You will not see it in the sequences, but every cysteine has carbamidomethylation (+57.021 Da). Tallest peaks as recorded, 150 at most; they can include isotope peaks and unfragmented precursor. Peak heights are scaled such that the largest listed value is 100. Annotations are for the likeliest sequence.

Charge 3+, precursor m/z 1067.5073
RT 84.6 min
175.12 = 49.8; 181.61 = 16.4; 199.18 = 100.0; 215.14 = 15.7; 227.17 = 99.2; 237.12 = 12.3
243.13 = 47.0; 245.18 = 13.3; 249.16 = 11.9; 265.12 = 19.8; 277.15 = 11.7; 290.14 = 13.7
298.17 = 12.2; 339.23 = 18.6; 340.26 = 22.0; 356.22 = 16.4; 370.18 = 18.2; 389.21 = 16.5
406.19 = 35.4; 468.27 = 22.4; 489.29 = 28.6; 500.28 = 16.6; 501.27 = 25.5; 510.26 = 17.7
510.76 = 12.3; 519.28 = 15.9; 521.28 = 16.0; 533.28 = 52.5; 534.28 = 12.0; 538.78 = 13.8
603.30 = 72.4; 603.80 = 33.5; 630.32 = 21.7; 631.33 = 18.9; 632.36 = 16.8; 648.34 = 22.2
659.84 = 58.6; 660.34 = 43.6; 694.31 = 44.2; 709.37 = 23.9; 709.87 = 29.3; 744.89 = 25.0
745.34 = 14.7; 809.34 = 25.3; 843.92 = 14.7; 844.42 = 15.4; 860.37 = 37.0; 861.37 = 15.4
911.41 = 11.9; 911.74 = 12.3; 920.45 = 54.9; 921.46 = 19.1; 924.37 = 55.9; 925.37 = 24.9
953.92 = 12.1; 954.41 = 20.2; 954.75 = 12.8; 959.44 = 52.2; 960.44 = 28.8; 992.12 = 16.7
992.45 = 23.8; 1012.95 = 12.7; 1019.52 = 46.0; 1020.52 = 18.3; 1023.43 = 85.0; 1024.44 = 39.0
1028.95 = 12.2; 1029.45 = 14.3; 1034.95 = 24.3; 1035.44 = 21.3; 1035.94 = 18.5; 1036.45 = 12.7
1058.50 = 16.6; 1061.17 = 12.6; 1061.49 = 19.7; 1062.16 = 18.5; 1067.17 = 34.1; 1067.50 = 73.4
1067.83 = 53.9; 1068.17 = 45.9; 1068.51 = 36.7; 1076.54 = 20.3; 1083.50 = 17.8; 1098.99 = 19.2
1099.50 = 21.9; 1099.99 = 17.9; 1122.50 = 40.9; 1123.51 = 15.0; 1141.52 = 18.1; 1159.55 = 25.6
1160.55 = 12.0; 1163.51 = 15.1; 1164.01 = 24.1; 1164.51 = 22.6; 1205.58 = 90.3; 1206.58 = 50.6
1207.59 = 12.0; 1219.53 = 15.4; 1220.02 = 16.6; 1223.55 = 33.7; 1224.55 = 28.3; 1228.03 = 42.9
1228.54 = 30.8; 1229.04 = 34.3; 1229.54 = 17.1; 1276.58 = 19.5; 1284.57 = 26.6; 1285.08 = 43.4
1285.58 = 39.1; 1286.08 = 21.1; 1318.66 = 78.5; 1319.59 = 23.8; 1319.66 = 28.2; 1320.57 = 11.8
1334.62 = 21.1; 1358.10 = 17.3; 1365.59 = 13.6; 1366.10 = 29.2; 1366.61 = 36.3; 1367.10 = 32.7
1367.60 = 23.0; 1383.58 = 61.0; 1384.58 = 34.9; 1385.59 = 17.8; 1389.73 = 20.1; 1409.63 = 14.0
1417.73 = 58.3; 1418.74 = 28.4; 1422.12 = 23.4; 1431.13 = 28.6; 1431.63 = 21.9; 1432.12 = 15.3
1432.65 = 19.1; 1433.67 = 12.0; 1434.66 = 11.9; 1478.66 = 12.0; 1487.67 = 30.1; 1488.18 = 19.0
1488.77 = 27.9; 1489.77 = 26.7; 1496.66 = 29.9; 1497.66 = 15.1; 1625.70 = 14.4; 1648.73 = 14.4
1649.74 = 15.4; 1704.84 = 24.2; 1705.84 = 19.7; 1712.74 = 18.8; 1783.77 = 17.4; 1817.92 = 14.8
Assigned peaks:
175.12,y1
290.14,y2
389.21,y3
694.31,y6
809.34,y7
924.37,y8
1023.43,y9
1122.50,y10
1223.55,y11
1383.58,y12
1496.66,y13
1625.70,y14
1712.74,y15
1783.77,y16
501.27,b5
648.34,b6
920.45,b9
1019.52,b10
510.26,b10++
1076.54,b11
538.78,b11++
1205.58,b12
603.30,b12++
1318.66,b13
659.84,b13++
1417.73,b14
709.37,b14++
1488.77,b15
744.89,b15++
1704.84,b17
1817.92,b18
630.32,y6-CH4SO
860.37,y8-CH4SO
959.44,y9-CH4SO
1058.50,y10-CH4SO
1159.55,y11-CH4SO
1478.66,y13-H2O
1648.73,y15-CH4SO
843.92,b17-H2O++
1389.73,a14
1067.50,p+++
215.14,internal-EL-CO
243.13,internal-EL
510.76,b10++ iso1
603.80,b12++ iso1
660.34,b13++ iso1
709.87,b14++ iso1
844.42,b17-H2O++ iso1
861.37,y8-CH4SO iso1
921.46,b9 iso1
925.37,y8 iso1
960.44,y9-CH4SO iso1
1020.52,b10 iso1
1024.44,y9 iso1
1067.83,p+++ iso1
1068.17,p+++ iso2
1068.51,p+++ iso3
1123.51,y10 iso1
1160.55,y11-CH4SO iso1
1206.58,b12 iso1
1207.59,b12 iso2
1224.55,y11 iso1
1319.66,b13 iso1
1384.58,y12 iso1
1385.59,y12 iso2
1418.74,b14 iso1
1489.77,b15 iso1
1497.66,y13 iso1
1649.74,y15-CH4SO iso1
1705.84,b17 iso1
First choice: RGTSVFSGQVGELVASELCTVVDDGTM(+15.99)VDR - 0.99
Modifications: oxidation on M27
Chemical formula: C132H218N38O50S2
Share of listed intensity explained: 56%
Bonds covered: 21 of 29
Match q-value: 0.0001
Order not fixed by the main ion series: R1-V5, S7-Q9, G25-M27

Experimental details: Digest: trypsin. The spectra come from Orbitrap Fusion Lumos, and fragmentation was by HCD.